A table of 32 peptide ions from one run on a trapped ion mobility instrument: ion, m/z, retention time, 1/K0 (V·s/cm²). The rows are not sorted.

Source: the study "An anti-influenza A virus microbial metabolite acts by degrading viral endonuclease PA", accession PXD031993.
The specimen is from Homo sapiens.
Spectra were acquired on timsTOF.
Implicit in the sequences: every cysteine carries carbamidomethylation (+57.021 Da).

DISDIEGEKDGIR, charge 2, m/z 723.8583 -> 1/K0 1.028, RT 26.5 min
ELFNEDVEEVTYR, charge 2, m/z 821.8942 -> 1/K0 1.067, RT 51.6 min
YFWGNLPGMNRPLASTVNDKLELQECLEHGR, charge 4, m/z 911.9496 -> 1/K0 1.122, RT 67.7 min
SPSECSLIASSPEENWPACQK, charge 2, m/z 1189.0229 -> 1/K0 1.266, RT 48.1 min
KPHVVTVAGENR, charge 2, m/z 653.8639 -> 1/K0 0.942, RT 7.3 min
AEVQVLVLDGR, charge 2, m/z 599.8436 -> 1/K0 0.937, RT 49.0 min
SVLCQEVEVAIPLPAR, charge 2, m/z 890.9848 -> 1/K0 1.115, RT 70.3 min
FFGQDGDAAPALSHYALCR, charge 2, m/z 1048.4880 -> 1/K0 1.201, RT 55.2 min
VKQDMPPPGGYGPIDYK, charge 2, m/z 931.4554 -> 1/K0 1.135, RT 34.0 min
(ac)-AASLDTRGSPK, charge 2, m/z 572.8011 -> 1/K0 0.922, RT 18.6 min
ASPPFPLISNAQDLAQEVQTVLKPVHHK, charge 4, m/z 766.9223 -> 1/K0 0.976, RT 83.8 min
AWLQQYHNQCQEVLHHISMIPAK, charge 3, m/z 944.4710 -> 1/K0 1.109, RT 53.5 min
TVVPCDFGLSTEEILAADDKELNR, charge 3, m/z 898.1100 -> 1/K0 1.096, RT 72.6 min
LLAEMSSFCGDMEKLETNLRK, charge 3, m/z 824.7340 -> 1/K0 1.039, RT 69.1 min
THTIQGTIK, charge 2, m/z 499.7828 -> 1/K0 0.857, RT 8.1 min
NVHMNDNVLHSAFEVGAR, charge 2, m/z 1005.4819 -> 1/K0 1.199, RT 42.0 min
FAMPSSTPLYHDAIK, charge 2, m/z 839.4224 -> 1/K0 1.109, RT 47.6 min
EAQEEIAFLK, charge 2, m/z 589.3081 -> 1/K0 0.927, RT 45.9 min
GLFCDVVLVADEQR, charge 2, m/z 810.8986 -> 1/K0 1.053, RT 70.7 min
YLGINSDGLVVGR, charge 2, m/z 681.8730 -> 1/K0 0.992, RT 54.7 min
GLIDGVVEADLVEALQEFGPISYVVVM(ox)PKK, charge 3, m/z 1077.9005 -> 1/K0 1.202, RT 86.1 min
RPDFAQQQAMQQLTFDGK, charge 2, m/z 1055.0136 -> 1/K0 1.194, RT 44.1 min
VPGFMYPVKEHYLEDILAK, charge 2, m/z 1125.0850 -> 1/K0 1.286, RT 67.4 min
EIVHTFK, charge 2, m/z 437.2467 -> 1/K0 0.826, RT 13.6 min
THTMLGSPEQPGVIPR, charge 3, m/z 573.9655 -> 1/K0 0.869, RT 34.5 min
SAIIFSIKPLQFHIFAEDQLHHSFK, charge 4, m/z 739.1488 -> 1/K0 0.977, RT 73.3 min
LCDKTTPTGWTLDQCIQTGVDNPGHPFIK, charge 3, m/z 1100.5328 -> 1/K0 1.115, RT 58.0 min
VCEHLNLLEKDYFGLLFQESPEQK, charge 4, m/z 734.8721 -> 1/K0 0.970, RT 77.7 min
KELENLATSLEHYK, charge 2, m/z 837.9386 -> 1/K0 1.099, RT 38.3 min
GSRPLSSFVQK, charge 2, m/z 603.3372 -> 1/K0 0.940, RT 20.9 min
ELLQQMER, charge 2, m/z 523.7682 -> 1/K0 0.874, RT 28.3 min
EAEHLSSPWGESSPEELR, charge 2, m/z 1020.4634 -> 1/K0 1.172, RT 40.4 min